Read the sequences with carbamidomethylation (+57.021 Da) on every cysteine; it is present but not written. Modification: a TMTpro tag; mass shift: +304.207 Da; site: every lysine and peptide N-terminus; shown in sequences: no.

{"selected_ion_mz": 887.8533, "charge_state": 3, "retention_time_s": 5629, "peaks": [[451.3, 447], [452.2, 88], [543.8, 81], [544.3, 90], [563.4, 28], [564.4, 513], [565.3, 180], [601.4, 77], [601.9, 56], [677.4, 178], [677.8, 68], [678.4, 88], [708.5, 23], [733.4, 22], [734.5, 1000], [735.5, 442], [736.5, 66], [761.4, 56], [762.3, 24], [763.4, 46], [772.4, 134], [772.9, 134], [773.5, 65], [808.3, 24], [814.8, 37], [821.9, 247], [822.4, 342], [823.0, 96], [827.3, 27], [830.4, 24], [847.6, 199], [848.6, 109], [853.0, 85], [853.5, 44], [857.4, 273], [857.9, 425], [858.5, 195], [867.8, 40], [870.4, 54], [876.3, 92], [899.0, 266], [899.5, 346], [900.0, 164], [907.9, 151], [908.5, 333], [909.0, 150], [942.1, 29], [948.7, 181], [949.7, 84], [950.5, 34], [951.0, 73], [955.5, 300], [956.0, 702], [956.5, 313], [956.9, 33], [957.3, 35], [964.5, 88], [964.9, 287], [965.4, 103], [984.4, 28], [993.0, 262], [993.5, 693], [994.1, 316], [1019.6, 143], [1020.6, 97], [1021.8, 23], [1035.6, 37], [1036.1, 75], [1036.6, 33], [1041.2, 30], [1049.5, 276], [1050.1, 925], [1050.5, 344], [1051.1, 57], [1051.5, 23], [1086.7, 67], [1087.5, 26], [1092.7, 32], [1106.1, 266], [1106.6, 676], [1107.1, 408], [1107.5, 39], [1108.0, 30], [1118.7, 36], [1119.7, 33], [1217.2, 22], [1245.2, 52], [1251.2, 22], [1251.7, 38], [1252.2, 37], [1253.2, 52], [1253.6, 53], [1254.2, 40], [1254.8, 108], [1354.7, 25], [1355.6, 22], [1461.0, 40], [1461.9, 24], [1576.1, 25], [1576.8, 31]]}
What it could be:
1. NRGEPLDDLTQVATIGLIK (prob. 99%)
Mods: only the fixed ones
Calculated mass: 2660.5358 Da
Matched intensity: 55%
Precursor neutral mass: 2660.538 Da
Assignments: y4 = 734.5; b17++ = 1050.1; b16++ = 993.5; b18++ = 1106.6; y2 = 564.4; y1 = 451.3; y4 M+1 = 735.5; b13++ = 857.9; b12++ = 822.4; b14++ = 908.5; b15-H2O++ = 955.5; b15++ = 964.9; b14-H2O++ = 899.0; y5 = 847.6; y6 = 948.7; y2 M+1 = 565.3; y3 = 677.4; y7 = 1019.6; b11++ = 772.4; y5 M+1 = 848.6; y7 M+1 = 1020.6; y1 M+1 = 452.2; y6 M+1 = 949.7; b7++ = 543.8; y15++ = 951.0; b7 = 1086.7; b4 = 761.4; y11 = 1461.0; y8 = 1118.7; b7 M+1 = 1087.5; y12 = 1576.1; y11 M+1 = 1461.9; b4 M+1 = 762.3; b10++ = 708.5

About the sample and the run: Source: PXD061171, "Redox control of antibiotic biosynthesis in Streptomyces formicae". Taxonomy: Streptomyces formicae. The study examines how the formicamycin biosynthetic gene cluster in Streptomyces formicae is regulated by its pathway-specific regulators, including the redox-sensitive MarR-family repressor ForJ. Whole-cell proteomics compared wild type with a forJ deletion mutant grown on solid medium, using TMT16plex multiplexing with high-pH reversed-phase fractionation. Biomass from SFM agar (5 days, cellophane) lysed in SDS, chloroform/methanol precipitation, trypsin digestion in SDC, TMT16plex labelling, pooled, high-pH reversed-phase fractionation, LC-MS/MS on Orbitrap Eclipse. Digestion protease: trypsin. Fragment spectra were generated by CID and measured on Orbitrap Eclipse. Expect fragment mass errors of up to 0.5 m/z.